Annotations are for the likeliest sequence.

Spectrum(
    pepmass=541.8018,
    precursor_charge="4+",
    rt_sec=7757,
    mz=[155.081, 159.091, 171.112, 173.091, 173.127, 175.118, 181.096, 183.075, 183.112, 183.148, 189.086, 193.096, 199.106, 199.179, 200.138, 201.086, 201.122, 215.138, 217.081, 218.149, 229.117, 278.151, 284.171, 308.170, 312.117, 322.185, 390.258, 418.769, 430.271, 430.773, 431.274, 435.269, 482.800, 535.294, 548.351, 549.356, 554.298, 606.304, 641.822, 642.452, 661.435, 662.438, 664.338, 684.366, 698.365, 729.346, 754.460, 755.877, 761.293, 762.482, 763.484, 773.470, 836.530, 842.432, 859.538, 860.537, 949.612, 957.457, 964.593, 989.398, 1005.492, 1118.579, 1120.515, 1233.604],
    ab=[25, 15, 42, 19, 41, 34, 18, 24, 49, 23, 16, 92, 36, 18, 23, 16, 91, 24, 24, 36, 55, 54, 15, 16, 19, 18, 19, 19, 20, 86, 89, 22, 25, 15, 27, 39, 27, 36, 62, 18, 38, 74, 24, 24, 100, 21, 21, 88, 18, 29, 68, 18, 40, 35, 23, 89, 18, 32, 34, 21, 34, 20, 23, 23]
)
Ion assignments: 201.122 b2 | 183.112 b2-H2O | 173.127 a2 | 836.530 y8 | 218.149 y2 | 762.482 y7-NH3 | 684.366 y19^3 | 200.138 y2-H2O | 390.258 y7^2 | 418.769 y8^2 | 642.452 y6 | 949.612 y9
Likeliest peptide: ISEAKDDDVELLGHLLVVAK [highly likely]
Modified residues: none
Molecular formula: C96H162N24O32
Mass error: -0.3 ppm
Share of listed intensity explained: 18%
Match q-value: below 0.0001
Species: Sparus aurata
Probable co-eluting peptide: GYPTLLIFR, charge 2, m/z 540.32; its peaks: 175.118 y1 | 322.185 y2 | 435.269 y3 | 548.351 y4 | 661.435 y5 | 859.538 y7

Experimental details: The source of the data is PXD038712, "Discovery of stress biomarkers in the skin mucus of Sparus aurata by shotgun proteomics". The sample derives from Sparus aurata. Recorded for this sample: material: skin mucus; treatment: hypoxia. The protease used was trypsin. Note that the instrument was Q Exactive.